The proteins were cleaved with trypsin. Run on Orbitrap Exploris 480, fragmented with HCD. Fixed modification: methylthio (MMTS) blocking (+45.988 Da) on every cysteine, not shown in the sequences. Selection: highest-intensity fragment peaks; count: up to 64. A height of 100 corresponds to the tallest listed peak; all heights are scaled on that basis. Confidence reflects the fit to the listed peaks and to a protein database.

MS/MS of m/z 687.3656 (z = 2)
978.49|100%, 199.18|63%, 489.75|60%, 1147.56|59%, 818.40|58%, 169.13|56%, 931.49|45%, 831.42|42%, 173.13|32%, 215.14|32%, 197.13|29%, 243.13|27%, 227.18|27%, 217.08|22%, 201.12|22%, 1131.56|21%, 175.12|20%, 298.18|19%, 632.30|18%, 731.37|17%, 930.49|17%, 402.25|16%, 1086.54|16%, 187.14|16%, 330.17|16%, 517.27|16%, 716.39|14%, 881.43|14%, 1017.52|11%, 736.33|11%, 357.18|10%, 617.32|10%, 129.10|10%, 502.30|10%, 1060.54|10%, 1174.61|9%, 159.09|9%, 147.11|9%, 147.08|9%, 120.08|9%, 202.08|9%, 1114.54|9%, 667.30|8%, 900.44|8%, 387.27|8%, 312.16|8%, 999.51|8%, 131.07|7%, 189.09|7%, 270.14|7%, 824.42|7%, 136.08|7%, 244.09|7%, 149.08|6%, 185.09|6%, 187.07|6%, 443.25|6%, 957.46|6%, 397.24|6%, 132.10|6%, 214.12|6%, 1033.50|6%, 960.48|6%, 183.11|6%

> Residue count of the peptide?
Its length is 12 residues.

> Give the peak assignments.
[(175.12, "y1 +R"), (402.25, "y3 +QV"), (517.27, "y4 +D"), (632.30, "y5 +D"), (731.37, "y6 +V"), (818.40, "y7 +S"), (931.49, "y8 +L"), (1147.56, "y10 +SE"), (227.18, "b2 +LL"), (443.25, "b4 +SE"), (199.18, "a2"), (312.16, "LSE-18 internal"), (330.17, "LSE internal")]

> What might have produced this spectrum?
1. LLSELSVDDQVR [0.99]

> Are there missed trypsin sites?
It has none.

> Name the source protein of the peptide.
Importin N-terminal domain-containing protein (AXG93_3678s1050, A0A176W7M5), residues 49 to 60 (shared; other genes: 1).

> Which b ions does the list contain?
b2 and b4.